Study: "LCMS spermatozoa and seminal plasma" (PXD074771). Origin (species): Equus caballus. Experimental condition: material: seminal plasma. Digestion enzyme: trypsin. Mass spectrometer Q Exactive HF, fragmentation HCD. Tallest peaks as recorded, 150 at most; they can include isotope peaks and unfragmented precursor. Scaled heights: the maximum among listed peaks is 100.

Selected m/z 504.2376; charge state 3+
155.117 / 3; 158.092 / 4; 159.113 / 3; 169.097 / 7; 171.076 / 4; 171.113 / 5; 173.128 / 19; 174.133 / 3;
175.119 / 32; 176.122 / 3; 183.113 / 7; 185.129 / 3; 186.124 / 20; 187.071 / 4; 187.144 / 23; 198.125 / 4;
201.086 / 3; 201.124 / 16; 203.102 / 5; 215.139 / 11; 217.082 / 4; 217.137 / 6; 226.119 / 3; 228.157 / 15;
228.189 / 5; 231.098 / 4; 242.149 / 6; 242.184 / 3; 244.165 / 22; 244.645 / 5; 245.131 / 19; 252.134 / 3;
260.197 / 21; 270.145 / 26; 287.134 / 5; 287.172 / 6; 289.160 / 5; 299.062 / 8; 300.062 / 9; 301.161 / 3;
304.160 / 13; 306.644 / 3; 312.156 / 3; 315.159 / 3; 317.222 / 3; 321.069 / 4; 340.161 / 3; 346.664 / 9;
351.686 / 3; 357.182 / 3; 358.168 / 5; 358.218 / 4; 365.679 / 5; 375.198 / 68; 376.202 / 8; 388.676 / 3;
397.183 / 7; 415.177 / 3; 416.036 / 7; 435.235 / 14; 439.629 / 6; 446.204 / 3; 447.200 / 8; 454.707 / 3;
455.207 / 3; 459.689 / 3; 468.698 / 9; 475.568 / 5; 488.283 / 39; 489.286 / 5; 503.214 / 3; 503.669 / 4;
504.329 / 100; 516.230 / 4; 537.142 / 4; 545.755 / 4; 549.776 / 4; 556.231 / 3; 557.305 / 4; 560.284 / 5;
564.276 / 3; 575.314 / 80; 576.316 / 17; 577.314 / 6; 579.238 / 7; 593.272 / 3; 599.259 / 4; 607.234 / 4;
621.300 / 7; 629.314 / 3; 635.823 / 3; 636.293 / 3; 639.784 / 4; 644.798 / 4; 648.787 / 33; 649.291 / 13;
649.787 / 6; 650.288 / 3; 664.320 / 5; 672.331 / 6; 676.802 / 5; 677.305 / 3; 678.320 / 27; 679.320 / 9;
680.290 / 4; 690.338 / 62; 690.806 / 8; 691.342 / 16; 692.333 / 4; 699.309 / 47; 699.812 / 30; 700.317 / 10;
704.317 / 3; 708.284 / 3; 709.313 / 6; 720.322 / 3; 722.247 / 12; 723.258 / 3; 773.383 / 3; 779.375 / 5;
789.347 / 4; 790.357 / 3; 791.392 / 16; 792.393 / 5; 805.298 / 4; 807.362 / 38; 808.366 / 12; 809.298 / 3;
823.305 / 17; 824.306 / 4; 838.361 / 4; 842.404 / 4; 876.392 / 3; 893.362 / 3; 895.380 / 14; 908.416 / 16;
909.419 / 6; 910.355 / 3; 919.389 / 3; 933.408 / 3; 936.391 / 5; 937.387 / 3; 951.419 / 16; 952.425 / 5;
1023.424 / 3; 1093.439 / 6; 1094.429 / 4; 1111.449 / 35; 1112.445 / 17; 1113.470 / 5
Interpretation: ITK(cam)C(cam)C(cam)TDSLAER
Probability: 0.90
Elemental formula: C59H103N19O23S2; Precursor error: -0.4 ppm; Protein match: Albumin (ALB, P35747); Organism: Equus caballus; Precursor neutral mass: 1509.691 Da
Peak labels:
  175.119 y1
  304.160 y2
  375.198 y3
  488.283 y4
  244.645 y4++
  575.314 y5
  690.338 y6
  791.392 y7
  951.419 y8
  1111.449 y9
  556.231 y9++
  648.787 y10++
  699.309 y11++
  215.139 b2
  560.284 b4
  720.322 b5
  936.391 b7
  468.698 b7++
  1023.424 b8
  158.092 y1-NH3
  287.134 y2-NH3
  358.168 y3-NH3
  557.305 y5-H2O
  672.331 y6-H2O
  773.383 y7-H2O
  933.408 y8-H2O
  1093.439 y9-H2O
  1094.429 y9-NH3
  639.784 y10-H2O++
  459.689 b7-H2O++
  187.144 a2
  173.128 internal SL-CO
  183.113 internal SL-H2O
  185.129 internal LA
  201.086 internal AE
  201.124 internal SL
  217.082 internal TD
  287.172 internal TK(cam)
  321.069 internal C(cam)C(cam)
  447.200 internal TK(cam)C(cam)
  537.142 internal C(cam)C(cam)TD
  607.234 internal TK(cam)C(cam)C(cam)
  174.133 internal SL-CO 13C
  176.122 y1 13C
  376.202 y3 13C
  489.286 y4 13C
  576.316 y5 13C
  649.291 y10++ 13C
  649.787 y10++ 13C2
  650.288 y10++ 13C3
  691.342 y6 13C
  699.812 y11++ 13C
  700.317 y11++ 13C2
  792.393 y7 13C
  937.387 b7 13C
  952.425 y8 13C
  1112.445 y9 13C